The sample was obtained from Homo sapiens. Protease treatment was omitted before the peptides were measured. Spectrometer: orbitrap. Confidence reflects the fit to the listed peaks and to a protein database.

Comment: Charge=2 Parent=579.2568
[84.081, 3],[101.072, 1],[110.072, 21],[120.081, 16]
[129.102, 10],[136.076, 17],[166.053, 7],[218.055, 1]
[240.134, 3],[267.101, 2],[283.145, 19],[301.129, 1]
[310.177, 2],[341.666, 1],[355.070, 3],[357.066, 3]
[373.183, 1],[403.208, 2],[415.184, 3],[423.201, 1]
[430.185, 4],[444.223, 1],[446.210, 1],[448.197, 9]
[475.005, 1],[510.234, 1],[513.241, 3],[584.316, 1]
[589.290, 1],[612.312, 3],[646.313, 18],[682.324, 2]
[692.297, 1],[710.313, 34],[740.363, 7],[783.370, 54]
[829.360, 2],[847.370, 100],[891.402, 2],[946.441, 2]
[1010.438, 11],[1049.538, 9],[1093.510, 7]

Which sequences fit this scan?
{"FYHGRTETM[+15.9949]": "99%"}

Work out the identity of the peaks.
imm H 110.072, imm F 120.081, imm Y 136.076, y1 166.053, y2 267.101, a2 283.145, int YH 301.129, y7-H2O++ 415.184, b3-H2O 430.185, int GRTE 444.223, b7++ 446.210, b3 448.197, y5-CH4SO 589.290, y6-CH4SO 646.313, y6-H2O 692.297, y6 710.313, y7-CH4SO 783.370, y7-H2O 829.360, y7 847.370, b7 891.402, y8-CH4SO 946.441, y8 1010.438

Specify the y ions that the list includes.
y1, y2, y6, y7 and y8.

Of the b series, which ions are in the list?
b3 and b7.

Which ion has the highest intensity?
m/z: 847.370 | Ion: y7 | Description: the last 7 residues (HGRTETM), charge 1+

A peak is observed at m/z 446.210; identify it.
That peak, m/z 446.210, is b7++: the first 7 residues (FYHGRTE), charge 2+.